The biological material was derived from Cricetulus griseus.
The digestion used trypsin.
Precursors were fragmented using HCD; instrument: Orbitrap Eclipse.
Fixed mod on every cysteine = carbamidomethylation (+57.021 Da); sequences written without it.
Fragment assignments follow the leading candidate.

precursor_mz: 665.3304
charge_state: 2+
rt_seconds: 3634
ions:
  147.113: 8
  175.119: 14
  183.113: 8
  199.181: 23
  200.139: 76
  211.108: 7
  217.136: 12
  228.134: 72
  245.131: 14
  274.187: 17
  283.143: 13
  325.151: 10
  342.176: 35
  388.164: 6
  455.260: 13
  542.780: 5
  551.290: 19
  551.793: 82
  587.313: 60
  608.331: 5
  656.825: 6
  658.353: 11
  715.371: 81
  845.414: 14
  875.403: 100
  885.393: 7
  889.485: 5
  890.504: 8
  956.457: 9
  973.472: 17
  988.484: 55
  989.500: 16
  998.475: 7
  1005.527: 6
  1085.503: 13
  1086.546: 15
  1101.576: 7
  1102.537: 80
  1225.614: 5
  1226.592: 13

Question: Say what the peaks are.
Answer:
175.12  y1
200.14  a2
211.11  b2-NH3
228.13  b2
274.19  y2
325.15  b3-NH3
342.18  b3
388.16  internal NLC
455.26  b4
587.31  y5
656.83  p-NH3²⁺
658.35  y6
715.37  y7
875.40  y8
988.48  y9
1085.50  y10-NH3
1102.54  y10

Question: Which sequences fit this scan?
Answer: NLNLCGAPSEVR
How sure: 0.99

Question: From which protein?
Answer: 182 kDa tankyrase-1-binding protein (Tnks1bp1, A0A9J7JM77), residues 1323 to 1334 (shared; other genes: 1).